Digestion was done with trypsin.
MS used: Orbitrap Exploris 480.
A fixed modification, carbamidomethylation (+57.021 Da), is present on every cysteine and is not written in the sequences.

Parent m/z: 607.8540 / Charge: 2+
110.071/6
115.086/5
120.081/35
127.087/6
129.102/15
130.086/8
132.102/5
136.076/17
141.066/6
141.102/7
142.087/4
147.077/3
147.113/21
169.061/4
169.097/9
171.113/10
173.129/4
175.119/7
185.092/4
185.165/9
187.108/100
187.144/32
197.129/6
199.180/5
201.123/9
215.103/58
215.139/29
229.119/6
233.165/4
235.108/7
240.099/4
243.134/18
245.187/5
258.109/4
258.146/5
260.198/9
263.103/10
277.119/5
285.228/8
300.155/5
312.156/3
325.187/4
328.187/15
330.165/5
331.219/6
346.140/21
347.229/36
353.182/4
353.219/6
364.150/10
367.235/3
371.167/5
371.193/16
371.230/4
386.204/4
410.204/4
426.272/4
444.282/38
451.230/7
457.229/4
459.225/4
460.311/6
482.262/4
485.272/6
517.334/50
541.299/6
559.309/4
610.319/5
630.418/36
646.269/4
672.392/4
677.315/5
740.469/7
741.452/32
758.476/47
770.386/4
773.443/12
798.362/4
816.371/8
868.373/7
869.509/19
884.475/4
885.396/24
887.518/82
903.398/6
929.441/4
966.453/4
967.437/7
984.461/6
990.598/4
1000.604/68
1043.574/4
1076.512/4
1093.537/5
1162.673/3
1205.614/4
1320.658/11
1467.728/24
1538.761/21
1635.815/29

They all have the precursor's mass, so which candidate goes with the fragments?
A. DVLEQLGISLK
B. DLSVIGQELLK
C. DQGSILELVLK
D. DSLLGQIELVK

DVLEQLGISLK, labeled A. b and y ions matched in the spectrum: 12 for A, 3 for B, 2 for C and 1 for D.

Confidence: 99%
Fragment ions:
- 129.102: y1-H2O
- 130.086: y1-NH3
- 147.113: y1
- 171.113: int LG
- 173.129: int IS-CO
- 187.108: a2
- 201.123: int IS
- 215.103: b2
- 215.139: int LE-CO
- 240.099: int EQ-H2O
- 243.134: int LE
- 258.109: int EQ
- 258.146: int GIS
- 260.198: y2
- 328.187: b3
- 347.229: y3
- 353.182: int LEQ-H2O
- 371.193: int LEQ
- 371.230: y7-NH3 2+
- 457.229: b4
- 460.311: y4
- 517.334: y5
- 630.418: y6
- 740.469: y7-H2O
- 741.452: y7-NH3
- 758.476: y7
- 869.509: y8-H2O
- 887.518: y8
- 1000.604: y9